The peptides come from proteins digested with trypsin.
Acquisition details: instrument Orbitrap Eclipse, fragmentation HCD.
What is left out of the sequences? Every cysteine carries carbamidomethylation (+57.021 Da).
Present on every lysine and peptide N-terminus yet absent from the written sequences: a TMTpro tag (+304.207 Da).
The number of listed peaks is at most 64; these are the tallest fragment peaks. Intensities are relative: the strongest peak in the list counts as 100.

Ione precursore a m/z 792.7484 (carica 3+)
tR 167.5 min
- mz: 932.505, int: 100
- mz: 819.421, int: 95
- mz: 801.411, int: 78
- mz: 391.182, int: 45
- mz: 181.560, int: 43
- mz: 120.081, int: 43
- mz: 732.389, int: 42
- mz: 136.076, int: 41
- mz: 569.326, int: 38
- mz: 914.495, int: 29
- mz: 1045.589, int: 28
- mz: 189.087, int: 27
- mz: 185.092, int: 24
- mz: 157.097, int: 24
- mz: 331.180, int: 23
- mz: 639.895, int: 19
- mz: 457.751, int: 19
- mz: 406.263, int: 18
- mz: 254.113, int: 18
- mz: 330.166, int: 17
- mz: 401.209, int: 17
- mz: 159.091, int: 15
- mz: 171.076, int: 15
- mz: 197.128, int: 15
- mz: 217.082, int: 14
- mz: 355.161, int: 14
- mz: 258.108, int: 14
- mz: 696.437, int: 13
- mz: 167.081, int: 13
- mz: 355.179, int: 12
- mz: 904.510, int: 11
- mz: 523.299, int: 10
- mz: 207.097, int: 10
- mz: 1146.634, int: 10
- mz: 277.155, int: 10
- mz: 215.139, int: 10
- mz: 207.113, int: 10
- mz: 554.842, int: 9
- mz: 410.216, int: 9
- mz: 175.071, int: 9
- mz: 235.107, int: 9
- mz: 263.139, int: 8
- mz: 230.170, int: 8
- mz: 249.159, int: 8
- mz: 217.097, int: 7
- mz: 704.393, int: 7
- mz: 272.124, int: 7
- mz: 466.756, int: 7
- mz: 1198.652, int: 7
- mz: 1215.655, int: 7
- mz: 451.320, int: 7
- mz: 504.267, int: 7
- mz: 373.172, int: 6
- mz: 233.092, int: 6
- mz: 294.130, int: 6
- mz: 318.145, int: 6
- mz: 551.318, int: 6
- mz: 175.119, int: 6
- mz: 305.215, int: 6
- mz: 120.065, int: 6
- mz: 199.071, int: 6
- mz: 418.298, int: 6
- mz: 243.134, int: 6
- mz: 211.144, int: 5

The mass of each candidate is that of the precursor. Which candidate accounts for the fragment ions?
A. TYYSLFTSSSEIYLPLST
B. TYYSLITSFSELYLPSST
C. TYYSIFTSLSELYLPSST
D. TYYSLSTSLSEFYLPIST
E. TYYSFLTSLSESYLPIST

TYYSLITSFSELYLPSST, listed as B. How many b and y ions does each candidate match? 7 for A, 12 for B, 10 for C, 7 for D and 6 for E.

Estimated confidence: secure
Peaks accounted for: 120.07 y1 | 120.08 imm F | 136.08 imm Y | 157.10 int PS-CO | 167.08 int PS-H2O | 175.07 int SS | 185.09 int PS | 189.09 y2-H2O | 197.13 int IT-H2O | 199.07 int SE-H2O | 207.10 y2 | 207.11 int SF-CO | 211.14 int LP | 215.14 int IT | 217.08 int SE | 217.10 int SF-H2O | 235.11 int SF | 243.13 int EL | 249.16 int LY-CO | 254.11 int PSS-H2O | 272.12 int PSS | 277.16 int LY | 294.13 y3 | 305.22 tag ion | 330.17 int SEL | 373.17 y4-H2O | 391.18 y4 | 406.26 b1 | 504.27 y5 | 551.32 b2-H2O | 569.33 b2 | 704.39 a3 | 732.39 b3 | 801.41 b4-H2O | 819.42 b4 | 904.51 a5 | 914.50 b5-H2O | 932.51 b5 | 1045.59 b6 | 1146.63 b7 | 1215.66 b8-H2O